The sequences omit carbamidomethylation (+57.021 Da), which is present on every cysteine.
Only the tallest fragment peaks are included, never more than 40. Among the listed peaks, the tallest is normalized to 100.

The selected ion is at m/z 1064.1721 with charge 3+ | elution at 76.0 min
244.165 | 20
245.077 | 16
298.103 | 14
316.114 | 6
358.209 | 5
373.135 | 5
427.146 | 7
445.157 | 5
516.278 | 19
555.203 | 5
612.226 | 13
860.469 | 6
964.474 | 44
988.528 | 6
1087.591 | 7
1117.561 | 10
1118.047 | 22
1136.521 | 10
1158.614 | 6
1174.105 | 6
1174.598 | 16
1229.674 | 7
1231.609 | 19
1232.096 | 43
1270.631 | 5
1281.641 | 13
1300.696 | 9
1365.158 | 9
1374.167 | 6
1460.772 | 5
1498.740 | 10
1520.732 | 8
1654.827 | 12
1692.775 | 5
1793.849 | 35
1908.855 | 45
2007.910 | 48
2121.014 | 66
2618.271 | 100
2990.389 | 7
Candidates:
1) EADEQGVDLLLVDTGDRVEGN(deam)GLYDASNPK, 95%
Chemical formula: C134H212N36O54
Error: -0.2 ppm
Intensity explained: 78%
Bond coverage: 17 of 29
Measured neutral mass: 3189.494 Da
Order not fixed by the main ion series: E1-D3, G6-V7, G15-D16, R17-E19, G20-N21, G22-D25, A26-S27, P29-K30
Ions assigned:
244.165 | 20 y2
245.077 | 16 int DE
298.103 | 14 b3-H2O
316.114 | 6 b3
358.209 | 5 y3
373.135 | 5 int DEQ
427.146 | 7 b4-H2O
445.157 | 5 b4
516.278 | 19 y5
555.203 | 5 b5-H2O
612.226 | 13 b6-H2O
860.469 | 6 ?
964.474 | 44 y9
988.528 | 6 ?
1087.591 | 7 ?
1117.561 | 10 y21^2+
1118.047 | 22 ?
1136.521 | 10 y11
1158.614 | 6 ?
1174.105 | 6 y22^2+
1174.598 | 16 y22^2+ 13C
1229.674 | 7 ?
1231.609 | 19 y23^2+
1232.096 | 43 ?
1270.631 | 5 ?
1281.641 | 13 ?
1300.696 | 9 ?
1365.158 | 9 y26-NH3^2+
1374.167 | 6 ?
1460.772 | 5 ?
1498.740 | 10 b14
1520.732 | 8 y14
1654.827 | 12 ?
1692.775 | 5 y16
1793.849 | 35 y17
1908.855 | 45 y18
2007.910 | 48 y19
2121.014 | 66 y20
2618.271 | 100 y25
2990.389 | 7 ?

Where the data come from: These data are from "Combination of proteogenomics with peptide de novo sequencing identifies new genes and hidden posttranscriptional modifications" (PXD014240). Species of origin: Sordaria macrospora. Sample details: strain: R19027 (wild type); genotype: wild type; genome: PRJNA391581; material: mycelium; time: 7 days; medium: BMM liquid medium; method: trypsin digestion, pH 8. Protein digestion was performed with trypsin.